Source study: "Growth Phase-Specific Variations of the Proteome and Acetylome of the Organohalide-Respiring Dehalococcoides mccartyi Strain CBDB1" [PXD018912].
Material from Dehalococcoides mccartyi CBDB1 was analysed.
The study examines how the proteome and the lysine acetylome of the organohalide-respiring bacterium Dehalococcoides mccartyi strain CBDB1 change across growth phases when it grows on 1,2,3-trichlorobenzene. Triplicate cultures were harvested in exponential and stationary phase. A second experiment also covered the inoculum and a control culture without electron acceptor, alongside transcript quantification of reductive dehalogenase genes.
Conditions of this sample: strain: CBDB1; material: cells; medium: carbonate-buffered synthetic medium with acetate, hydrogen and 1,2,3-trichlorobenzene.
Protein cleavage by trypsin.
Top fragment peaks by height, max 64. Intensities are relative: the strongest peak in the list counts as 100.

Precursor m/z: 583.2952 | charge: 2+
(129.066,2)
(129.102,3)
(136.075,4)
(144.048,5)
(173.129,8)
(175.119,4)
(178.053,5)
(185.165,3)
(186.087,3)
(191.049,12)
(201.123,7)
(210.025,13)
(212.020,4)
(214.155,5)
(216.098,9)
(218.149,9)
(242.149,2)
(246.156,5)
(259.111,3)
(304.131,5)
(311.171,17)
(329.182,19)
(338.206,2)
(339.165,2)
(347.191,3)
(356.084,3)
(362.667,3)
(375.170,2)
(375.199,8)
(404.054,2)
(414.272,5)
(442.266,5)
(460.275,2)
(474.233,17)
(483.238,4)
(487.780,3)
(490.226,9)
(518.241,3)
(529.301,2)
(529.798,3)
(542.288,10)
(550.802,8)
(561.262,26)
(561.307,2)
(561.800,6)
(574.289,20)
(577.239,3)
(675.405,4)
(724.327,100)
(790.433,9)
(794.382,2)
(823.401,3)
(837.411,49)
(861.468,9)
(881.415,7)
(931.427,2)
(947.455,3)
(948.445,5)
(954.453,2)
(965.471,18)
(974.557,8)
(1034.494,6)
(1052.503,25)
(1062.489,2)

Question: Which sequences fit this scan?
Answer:
  ISQIYADEAR - 0.99

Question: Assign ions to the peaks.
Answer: {"immonium Y": 136.075, "a(2)": 173.129, "y(1)": 175.119, "b(2)": 201.123, "internal-QI-CO": 214.155, "internal-SQ": 216.098, "internal-QI": 242.149, "y(2)": 246.156, "b(3)-H2O": 311.171, "b(3)": 329.182, "y(6)++": 362.667, "y(3)": 375.199, "a(4)": 414.272, "b(4)": 442.266, "y(8)-H2O++": 474.233, "y(8)++": 483.238, "y(4)": 490.226, "y(9)-NH3++": 518.241, "y(5)": 561.262, "parent-H2O++": 574.289, "y(6)": 724.327, "y(7)": 837.411, "y(8)-H2O": 947.455, "y(8)-NH3": 948.445, "y(8)": 965.471, "y(9)-H2O": 1034.494, "y(9)": 1052.503}

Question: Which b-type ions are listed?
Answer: b2, b3 and b4.

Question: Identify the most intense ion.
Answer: The peak at m/z 724.327 is assigned to y(6), which represents the last 6 residues (YADEAR), charge 1+.